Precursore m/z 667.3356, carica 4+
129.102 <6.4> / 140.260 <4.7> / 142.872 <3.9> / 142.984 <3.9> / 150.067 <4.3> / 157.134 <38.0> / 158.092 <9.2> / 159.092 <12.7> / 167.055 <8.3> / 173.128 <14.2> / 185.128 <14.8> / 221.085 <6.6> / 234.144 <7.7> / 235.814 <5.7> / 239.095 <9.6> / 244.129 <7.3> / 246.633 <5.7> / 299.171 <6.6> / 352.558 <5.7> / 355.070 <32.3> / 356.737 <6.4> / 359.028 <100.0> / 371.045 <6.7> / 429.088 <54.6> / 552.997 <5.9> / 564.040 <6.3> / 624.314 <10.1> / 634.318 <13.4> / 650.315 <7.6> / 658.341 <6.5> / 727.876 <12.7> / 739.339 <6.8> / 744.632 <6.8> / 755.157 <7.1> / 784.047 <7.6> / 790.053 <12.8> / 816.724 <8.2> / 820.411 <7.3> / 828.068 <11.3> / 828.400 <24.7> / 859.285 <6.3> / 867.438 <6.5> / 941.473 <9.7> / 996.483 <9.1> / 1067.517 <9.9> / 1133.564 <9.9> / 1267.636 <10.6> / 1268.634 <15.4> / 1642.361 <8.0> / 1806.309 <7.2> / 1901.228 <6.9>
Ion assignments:
  129.102 y1-H2O+
  157.134 a2+
  159.092 imm W
  185.128 b2+
  234.144 y2+
  299.171 b3+
  624.314 y5+
  634.318 y11++
  739.339 y6+
  790.053 y21+++
  820.411 y14++
  828.068 y22+++
  828.400 y22+++ isotope
  867.438 y7+
  941.473 y16++
  996.483 y8+
  1067.517 y9+
  1267.636 y11+
  1268.634 y11+ isotope
ID: ALNADDGKEIWSVSLAEKDGWFSK - high, 90%
Mods: none
Formula: C120H180N30O39
Theoretical neutral mass: 2665.3024 Da
Precursor error: +4.1 ppm
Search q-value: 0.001
Residues whose order the peaks leave open: A1-L2, A4-K8, E9-I10, W11-V13, S14-L15, G20-F22, S23-K24

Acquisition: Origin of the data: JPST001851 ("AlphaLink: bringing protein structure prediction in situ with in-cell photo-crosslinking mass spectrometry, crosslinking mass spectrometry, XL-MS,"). The sample under study is from Escherichia coli. Recorded for this sample: run type: fraction series; strain: K12; material: cells; treatment: photo-leucine labelling and in-cell UV crosslinking; dose: 0.75 mM photo-leucine; time: 22 h growth; medium: M9 minimal medium with 0.2% glucose; extract: membrane fraction, crosslinked peptides enriched by SCX and SEC; fraction: SCX18_SEC6. The digestion used trypsin. Mass spectrometer: Orbitrap Fusion Lumos.